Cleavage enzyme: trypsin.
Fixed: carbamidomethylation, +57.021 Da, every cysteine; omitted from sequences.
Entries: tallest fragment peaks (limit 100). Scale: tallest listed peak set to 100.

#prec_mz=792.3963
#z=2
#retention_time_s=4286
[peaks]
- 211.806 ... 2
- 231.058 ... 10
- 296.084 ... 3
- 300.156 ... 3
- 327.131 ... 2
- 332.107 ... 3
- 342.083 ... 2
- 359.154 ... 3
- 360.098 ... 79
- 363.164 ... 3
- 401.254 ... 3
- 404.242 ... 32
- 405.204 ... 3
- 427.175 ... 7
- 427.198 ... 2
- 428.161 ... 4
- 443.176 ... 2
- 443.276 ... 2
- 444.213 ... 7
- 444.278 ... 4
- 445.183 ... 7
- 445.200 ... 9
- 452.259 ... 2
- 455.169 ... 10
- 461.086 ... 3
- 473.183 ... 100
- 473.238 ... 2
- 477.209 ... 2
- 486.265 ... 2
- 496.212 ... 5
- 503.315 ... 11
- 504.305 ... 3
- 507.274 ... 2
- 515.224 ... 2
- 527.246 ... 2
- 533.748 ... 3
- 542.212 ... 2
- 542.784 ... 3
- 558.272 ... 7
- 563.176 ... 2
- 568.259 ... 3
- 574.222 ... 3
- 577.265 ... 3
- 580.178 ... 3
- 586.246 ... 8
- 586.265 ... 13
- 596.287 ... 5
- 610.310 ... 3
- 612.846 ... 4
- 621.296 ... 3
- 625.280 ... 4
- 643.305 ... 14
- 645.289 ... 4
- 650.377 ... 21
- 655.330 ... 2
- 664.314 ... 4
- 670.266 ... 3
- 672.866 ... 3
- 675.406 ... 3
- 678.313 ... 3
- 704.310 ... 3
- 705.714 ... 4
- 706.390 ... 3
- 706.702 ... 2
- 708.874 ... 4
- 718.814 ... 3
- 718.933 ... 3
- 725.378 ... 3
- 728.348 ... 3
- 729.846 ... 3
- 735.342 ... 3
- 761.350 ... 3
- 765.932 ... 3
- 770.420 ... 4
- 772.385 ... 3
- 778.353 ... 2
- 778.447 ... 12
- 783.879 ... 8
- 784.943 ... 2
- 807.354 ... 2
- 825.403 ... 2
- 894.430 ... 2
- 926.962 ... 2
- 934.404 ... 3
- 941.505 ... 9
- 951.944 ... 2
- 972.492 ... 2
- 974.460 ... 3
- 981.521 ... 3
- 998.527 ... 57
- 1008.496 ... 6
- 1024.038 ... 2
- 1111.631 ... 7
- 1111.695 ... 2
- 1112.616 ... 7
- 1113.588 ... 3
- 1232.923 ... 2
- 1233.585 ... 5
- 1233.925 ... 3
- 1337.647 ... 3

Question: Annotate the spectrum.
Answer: 404.242 y4+, 503.315 y5+ +V, 650.377 y6+ +F, 778.447 y7+ +Q, 941.505 y8+ +Y, 998.527 y9+ +G, 1111.631 y10+ +I, 612.846 y11++ +I, 231.058 b2+ +DD, 360.098 b3+ +E, 473.183 b4+ +I, 586.265 b5+ +I, 934.404 b8+ +GYQ, 342.083 b3-H2O+, 455.169 b4-H2O+, 568.259 b5-H2O+, 625.280 b6-H2O+, 332.107 a3+, 558.272 a5+, 783.879 parent-NH3++, 496.212 GYQF internal

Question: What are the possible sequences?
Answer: DDEIIGYQFVSLGK 99%